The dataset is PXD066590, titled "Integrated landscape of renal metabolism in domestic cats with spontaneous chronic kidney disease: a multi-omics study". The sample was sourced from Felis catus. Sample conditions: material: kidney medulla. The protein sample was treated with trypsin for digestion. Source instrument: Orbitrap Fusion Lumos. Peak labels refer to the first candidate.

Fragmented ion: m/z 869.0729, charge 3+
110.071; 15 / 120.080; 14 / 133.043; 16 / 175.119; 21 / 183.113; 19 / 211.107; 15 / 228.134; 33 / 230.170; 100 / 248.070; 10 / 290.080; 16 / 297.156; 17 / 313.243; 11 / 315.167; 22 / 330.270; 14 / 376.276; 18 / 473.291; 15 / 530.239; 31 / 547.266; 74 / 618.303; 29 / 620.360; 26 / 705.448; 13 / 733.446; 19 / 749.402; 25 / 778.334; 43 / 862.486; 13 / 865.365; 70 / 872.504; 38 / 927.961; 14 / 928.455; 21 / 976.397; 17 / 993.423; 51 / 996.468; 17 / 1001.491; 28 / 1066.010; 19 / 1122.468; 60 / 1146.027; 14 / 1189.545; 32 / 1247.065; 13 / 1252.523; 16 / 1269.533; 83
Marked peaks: imm. F at 120.080; imm. C(cam) at 133.043; y1 at 175.119; b2-NH3 at 211.107; b2 at 228.134; intact tag at 230.170; int(SC[+57.0215]) at 248.070; int(C[+57.0215]E) at 290.080; b3-H2O at 297.156; b3 at 315.167; int(DK[+229.1629]) at 473.291; y5-NH3 at 530.239; y5 at 547.266; y6 at 618.303; int(FDK[+229.1629]) at 620.360; int(FDK[+229.1629]I) at 733.446; int(EFDK[+229.1629]) at 749.402; y7 at 778.334; y8 at 865.365; y14²⁺ at 927.961; y14²⁺+i at 928.455; y9-NH3 at 976.397; y9 at 993.423; y15²⁺ at 1001.491; y16²⁺ at 1066.010; y10 at 1122.468; y17²⁺ at 1146.027; y18²⁺ at 1189.545; y11 at 1269.533
Ranked matches:
* INSC[+57.0215]EFDK[+229.1629]IFEQSC[+57.0215]APGSMR (0.99)
Modified residues: carbamidomethylation on C4, a TMT 6/10/11-plex tag on K8 and carbamidomethylation on C14
Formula: C107[13C]4H174N29[15N]O36S3
Share of listed intensity explained: 83%
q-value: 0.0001
Protein match: Serotransferrin (TF, A0ABI7XZV6)